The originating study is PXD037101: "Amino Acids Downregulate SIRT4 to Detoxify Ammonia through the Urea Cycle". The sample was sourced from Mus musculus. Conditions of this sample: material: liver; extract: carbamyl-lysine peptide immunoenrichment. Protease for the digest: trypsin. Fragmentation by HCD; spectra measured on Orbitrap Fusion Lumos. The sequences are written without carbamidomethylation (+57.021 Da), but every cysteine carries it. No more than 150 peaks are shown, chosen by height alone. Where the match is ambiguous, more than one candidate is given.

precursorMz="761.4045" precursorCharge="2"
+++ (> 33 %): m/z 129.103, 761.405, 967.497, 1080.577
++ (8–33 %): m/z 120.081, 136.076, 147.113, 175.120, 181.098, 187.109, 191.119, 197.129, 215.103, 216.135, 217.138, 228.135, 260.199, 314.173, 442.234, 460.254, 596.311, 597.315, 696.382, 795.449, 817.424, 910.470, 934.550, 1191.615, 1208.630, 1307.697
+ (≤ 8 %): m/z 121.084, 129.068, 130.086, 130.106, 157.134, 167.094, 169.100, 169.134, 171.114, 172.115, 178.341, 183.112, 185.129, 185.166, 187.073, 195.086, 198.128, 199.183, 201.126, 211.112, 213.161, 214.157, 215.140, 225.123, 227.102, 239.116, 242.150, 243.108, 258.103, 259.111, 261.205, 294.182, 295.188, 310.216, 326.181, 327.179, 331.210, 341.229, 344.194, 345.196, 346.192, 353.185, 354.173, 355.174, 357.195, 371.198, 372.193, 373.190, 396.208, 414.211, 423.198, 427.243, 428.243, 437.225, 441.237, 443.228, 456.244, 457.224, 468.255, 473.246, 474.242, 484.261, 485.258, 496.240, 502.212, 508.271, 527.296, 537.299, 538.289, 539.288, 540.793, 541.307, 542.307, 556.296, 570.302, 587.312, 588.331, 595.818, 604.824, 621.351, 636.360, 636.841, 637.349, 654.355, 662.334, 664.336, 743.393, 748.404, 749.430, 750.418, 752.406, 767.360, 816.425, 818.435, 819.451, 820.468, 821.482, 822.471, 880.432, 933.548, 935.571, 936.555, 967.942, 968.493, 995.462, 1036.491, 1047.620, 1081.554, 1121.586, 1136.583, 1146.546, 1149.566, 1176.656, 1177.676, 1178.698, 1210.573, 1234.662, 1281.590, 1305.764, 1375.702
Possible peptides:
* DVVQLGDVVHGVER	99%
PTMs: none
Explained intensity: 49%
Bond coverage: 10 of 13
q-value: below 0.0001
Neutral mass: 1520.794 Da
Order not fixed by the main ion series: D1-V2, G11-E13
Ions assigned: 167.09 HG-CO internal, 171.11 LG internal, 175.12 y1, 187.11 a2, 195.09 HG internal, 214.16 QL-CO internal, 215.10 b2, 228.14 VQ internal, 242.15 QL internal, 314.17 b3, 423.20 HGVE internal, 442.23 b4, 443.23 y4-NH3, 460.25 y4, 484.26 y9++, 537.30 b5-H2O, 538.29 b5-NH3, 539.29 b5-NH3 M+1, 540.79 y10++, 595.82 y11-H2O++, 596.31 y11-NH3++, 597.32 y5, 604.82 y11++, 654.36 y12++, 696.38 y6, 752.41 precursor-H2O++, 761.41 precursor++, 795.45 y7, 910.47 y8, 967.50 y9, 968.49 y9 M+1, 1080.58 y10, 1191.62 y11-NH3, 1208.63 y11, 1307.70 y12